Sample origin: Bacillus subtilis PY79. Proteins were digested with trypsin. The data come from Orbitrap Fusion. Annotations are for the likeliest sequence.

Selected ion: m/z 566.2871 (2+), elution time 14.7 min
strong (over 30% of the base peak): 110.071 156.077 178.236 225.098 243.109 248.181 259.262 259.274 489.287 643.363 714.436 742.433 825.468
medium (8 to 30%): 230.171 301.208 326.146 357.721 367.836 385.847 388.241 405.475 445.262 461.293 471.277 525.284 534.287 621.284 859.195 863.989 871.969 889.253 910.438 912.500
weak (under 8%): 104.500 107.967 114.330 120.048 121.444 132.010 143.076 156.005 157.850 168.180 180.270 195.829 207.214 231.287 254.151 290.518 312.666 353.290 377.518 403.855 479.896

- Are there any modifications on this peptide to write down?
  Yes, the peptide bears a TMT 6/10/11-plex tag on the N-terminus and oxidation on M7.

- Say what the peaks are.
  156.077 [y(1)]; 243.109 [y(2)]; 301.208 [b(1)]; 388.241 [b(2)]; 489.287 [b(3)]; 643.363 [b(5)]; 742.433 [b(6)]; 225.098 [y(2)-18]; 326.146 [y(3)-64]; 471.277 [b(3)-18]; 825.468 [b(7)-64]; 912.500 [b(8)-64]; 461.293 [a(3)]; 714.436 [a(6)]; 534.287 [precursor-64^2]; 254.151 [PGV internal]; 110.071 [immonium H]; 230.171 [tag ion]

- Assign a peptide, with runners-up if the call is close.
  [TMT6plex]-ASTPGVM[Oxidation]SH (prob. 99%)

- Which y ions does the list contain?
  y1 and y2.

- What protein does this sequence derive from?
  D-aminopeptidase (dppA, P26902), residues 107 to 115.